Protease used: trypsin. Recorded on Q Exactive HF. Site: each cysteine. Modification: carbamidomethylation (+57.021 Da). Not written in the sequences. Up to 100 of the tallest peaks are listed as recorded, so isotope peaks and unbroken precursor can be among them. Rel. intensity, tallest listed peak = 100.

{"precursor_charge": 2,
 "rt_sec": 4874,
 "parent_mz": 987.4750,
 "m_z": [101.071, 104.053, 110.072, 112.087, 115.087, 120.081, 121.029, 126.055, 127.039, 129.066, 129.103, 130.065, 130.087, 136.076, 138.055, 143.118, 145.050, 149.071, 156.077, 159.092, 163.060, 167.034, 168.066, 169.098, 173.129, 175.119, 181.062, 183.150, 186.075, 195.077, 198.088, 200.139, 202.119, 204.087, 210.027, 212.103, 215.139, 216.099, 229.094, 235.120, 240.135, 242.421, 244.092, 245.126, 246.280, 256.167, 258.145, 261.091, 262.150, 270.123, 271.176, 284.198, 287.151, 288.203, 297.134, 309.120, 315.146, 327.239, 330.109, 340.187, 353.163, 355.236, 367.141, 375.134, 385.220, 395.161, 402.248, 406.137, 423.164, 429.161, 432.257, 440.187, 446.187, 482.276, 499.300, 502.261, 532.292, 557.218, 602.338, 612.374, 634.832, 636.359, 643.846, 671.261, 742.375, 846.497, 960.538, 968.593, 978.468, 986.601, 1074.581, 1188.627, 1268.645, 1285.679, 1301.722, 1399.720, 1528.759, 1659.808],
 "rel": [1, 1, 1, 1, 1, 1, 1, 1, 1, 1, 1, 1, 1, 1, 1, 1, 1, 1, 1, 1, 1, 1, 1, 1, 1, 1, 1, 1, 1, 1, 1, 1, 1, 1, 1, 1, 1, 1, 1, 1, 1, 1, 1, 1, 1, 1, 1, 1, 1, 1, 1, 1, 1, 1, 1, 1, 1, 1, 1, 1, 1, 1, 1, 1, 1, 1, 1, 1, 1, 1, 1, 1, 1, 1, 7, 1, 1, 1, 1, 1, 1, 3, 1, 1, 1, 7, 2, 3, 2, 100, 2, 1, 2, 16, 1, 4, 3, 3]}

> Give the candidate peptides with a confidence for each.
  QWMENPNNNPIHPNLR	near certain, 99%

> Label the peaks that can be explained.
101.07 a1 | 104.05 imm(M) | 110.07 imm(H) | 112.09 imm(R-NH3) | 159.09 imm(W) | 175.12 y1 | 212.10 internal NP | 216.10 internal EN-CO | 229.09 internal NN | 235.12 internal HP | 244.09 internal EN | 261.09 internal ME | 271.18 y2-NH3 | 287.15 a2 | 288.20 y2 | 297.13 b2-H2O | 315.15 b2 | 375.13 internal MEN | 385.22 y3-NH3 | 402.25 y3 | 429.16 b3-NH3 | 440.19 internal NPNN | 446.19 b3 | 482.28 y4-NH3 | 499.30 y4 | 557.22 b4-H2O | 634.83 y11-NH3(2+) | 636.36 y5 | 671.26 b5-H2O | 846.50 y7 | 960.54 y8 | 978.47 precursor-H2O(2+) | 1074.58 y9 | 1188.63 y10 | 1268.65 y11-NH3 | 1285.68 y11 | 1399.72 y12 | 1528.76 y13 | 1659.81 y14

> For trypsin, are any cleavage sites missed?
Count: 0.

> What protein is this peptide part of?
Aminopeptidase N (ANPEP, P15144, Homo sapiens), residues 778 to 793.

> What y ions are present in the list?
y1, y2, y3, y4, y5, y7, y8, y9, y10, y11, y12, y13 and y14.

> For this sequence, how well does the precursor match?
The m/z should be 987.4736 in theory, so the error is +1.4 ppm.